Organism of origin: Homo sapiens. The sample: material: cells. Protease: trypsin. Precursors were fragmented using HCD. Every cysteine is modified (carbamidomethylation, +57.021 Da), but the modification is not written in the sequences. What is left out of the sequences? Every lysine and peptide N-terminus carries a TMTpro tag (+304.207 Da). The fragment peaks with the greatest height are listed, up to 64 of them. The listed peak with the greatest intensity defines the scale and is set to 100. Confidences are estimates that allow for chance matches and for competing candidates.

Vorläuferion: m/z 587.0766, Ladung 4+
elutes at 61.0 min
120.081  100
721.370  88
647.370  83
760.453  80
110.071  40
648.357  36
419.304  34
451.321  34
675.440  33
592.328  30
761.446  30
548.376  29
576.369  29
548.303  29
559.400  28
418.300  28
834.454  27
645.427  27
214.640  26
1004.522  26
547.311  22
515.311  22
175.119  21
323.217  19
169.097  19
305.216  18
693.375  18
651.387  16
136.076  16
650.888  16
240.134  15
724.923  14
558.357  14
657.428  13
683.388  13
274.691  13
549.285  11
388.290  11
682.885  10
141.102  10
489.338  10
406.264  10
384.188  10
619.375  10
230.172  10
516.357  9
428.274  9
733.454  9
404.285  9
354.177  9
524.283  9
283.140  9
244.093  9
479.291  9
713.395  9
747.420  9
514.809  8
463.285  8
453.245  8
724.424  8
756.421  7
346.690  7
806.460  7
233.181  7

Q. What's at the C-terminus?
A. Lysine [K].

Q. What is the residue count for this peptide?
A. A total of 16 residues.

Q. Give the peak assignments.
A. y1 +K 451.321 | y4 +PNA 733.454 | y7²⁺ +GM[Oxidation]R 547.311 | y10²⁺ +GTI 682.885 | y11²⁺ +F 756.421 | b1 +T 406.264 | b2 +G 463.285 | b3 +E 592.328 | b4 +E 721.370 | b5 +I 834.454 | y3-NH3 619.375 | y7-CH4SO²⁺ 515.311 | y10-CH4SO²⁺ 650.888 | y11-CH4SO²⁺ 724.424 | y11-H2O²⁺ 747.420 | a4 693.375 | a5 806.460 | internal PNA 283.140 | imm. F 120.081 | tag ion 305.216 | y10-CH4SO²⁺ M+1 651.387 | y10²⁺ M+1 683.388

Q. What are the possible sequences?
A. TGEEIFGTIGM[Oxidation]RPNAK
Estimated probability: 99%

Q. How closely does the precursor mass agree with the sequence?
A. The error is +2.8 ppm, given a calculated m/z of 587.0749.

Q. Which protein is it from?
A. Protein arginine N-methyltransferase 1 (PRMT1, Q99873), residues 327 to 342.

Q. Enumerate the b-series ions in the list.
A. b1, b2, b3, b4 and b5.

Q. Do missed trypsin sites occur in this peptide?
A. There are none.